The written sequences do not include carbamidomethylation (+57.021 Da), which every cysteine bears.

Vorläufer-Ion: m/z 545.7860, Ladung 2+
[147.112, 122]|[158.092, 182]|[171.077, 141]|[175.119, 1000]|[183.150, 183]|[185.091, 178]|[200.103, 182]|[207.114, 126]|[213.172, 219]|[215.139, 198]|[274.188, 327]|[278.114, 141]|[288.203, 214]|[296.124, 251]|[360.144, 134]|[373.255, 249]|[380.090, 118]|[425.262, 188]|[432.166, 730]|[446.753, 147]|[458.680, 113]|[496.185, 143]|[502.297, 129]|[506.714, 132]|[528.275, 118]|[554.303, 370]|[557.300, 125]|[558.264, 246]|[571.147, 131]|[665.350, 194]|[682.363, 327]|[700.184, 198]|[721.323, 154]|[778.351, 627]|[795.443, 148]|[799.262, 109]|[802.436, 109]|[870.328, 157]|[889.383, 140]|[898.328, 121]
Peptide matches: {"[Gln->pyro-Glu]-QSPLQEHLR": "99%"}
Modifications: cyclisation to pyroglutamate on the N-terminus | Formula: C47H75N15O15 | Calculated monoisotopic mass: 1089.5567 Da | Precursor error: +0.7 ppm | Matched intensity: 35% | Backbone bonds with an ion: 7 of 8 | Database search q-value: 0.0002 | Source protein: COMM domain containing 4 (Commd4, A0A8I5ZSV2) | Organism: Rattus norvegicus | Neutral mass: 1089.557 Da
Peak labels:
158.09	y1-17
171.08	a2
175.12	y1
278.11	b3-18
288.20	y2
296.12	b3
425.26	y3
446.75	y7^2
554.30	y4
682.36	y5
795.44	y6

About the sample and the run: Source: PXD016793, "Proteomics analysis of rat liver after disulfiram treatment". This one is from Rattus norvegicus. The peptides result from digestion with trypsin. Instrument: Q Exactive; fragmentation: HCD.